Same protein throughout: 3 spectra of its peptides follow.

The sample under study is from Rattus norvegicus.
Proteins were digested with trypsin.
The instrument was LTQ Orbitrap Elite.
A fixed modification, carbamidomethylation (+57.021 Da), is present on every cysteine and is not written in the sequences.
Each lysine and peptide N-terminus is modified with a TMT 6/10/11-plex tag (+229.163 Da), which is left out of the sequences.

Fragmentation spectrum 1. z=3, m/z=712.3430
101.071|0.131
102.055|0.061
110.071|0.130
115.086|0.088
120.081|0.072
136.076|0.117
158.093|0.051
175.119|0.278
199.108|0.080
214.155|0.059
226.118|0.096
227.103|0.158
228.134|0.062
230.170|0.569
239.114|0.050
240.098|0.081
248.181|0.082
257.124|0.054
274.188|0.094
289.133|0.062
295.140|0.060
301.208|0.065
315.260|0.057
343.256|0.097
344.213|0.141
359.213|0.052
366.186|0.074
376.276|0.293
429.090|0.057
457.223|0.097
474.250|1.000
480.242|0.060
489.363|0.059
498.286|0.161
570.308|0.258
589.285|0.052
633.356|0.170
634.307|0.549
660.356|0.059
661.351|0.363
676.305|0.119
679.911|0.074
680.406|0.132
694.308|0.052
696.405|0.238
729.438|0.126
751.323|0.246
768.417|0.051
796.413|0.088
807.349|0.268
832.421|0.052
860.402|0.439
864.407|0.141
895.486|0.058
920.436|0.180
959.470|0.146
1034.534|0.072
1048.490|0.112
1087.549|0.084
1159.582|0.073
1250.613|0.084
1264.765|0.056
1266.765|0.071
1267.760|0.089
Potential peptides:
1. AM[+15.9949]ADPEVQQIMSDPAMR (secure, 99%)
Annotated peaks:
Imm-Q 101.071
Imm-E 102.055
y1-NH3 158.093
y1 175.119
cleaved tag 230.170
y2-NH3 289.133
y5^2 295.140
b1 301.208
y4-NH3 457.223
y4 474.250
b4-CH4SO 570.308
b4 634.307
y6 676.305
y7 807.349
b6 860.402
y8 920.436
b7 959.470
y9 1048.490

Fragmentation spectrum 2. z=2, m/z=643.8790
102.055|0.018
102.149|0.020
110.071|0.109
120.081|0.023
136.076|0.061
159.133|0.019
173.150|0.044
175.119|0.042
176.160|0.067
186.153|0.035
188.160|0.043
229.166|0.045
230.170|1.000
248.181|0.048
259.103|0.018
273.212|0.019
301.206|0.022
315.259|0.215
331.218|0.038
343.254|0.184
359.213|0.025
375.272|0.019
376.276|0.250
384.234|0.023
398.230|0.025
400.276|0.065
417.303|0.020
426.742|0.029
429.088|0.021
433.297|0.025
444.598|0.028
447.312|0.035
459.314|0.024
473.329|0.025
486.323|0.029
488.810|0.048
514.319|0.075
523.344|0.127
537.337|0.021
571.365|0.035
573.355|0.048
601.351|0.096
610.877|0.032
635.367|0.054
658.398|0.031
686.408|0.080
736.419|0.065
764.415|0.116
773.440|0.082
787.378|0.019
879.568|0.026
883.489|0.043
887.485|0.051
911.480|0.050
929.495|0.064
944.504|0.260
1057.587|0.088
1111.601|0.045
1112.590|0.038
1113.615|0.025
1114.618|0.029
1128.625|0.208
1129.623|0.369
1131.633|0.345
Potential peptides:
1. IGNSYFK (secure, 99%)
Annotated peaks:
Imm-F 120.081
Imm-Y 136.076
cleaved tag 230.170
int. GNS 259.103
a1 315.259
b1 343.254
y1 376.276
b2 400.276
a3 486.323
b3 514.319
y2 523.344
a4 573.355
b4 601.351
parent-NH3^2 635.367
y3 686.408
a5 736.419
b5 764.415
y4 773.440
a6 883.489
y5 887.485
b6 911.480
y6 944.504

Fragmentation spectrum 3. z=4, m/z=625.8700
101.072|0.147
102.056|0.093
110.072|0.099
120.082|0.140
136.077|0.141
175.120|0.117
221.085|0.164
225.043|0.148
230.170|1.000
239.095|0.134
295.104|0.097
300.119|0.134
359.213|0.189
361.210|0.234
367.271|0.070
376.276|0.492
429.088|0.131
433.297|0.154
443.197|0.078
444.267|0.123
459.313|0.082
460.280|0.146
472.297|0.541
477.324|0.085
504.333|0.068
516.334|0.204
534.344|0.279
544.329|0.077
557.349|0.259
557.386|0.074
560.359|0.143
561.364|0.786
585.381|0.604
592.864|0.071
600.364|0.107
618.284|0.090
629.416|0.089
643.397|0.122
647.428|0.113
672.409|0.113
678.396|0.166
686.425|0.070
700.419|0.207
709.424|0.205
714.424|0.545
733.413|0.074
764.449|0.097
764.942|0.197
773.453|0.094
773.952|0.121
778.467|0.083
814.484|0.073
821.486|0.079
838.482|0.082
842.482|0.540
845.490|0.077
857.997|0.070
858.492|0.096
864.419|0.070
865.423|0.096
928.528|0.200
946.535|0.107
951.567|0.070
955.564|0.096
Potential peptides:
1. ELIEQLQNKPSDLGTK (secure, 99%)
Annotated peaks:
Imm-Q 101.072
Imm-E 102.056
cleaved tag 230.170
int. PSD 300.119
b1 359.213
y1 376.276
y2-H2O 459.313
b2 472.297
y2 477.324
y3-H2O 516.334
y3 534.344
a3 557.386
b3 585.381
int. QNK 600.364
y4-H2O 629.416
y8-H2O^2 643.397
y4 647.428
a4 686.425
y9-H2O^2 700.419
y9^2 709.424
b4 714.424
y10-H2O^2 764.449
y10-NH3^2 764.942
y10^2 773.453
y10^2 iso1 773.952
a5 814.484
y11-NH3^2 821.486
b5 842.482
y7-H2O 928.528
y7 946.535
b6 955.564

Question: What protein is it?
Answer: Stress-induced-phosphoprotein 1 (Stip1, O35814).

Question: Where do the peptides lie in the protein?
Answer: ELIEQLQNKPSDLGTK (154-169), IGNSYFK (306-312), AMADPEVQQIMSDPAMR (489-505).

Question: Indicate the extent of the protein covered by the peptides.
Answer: Covered: 40 of 543 residues = 7%.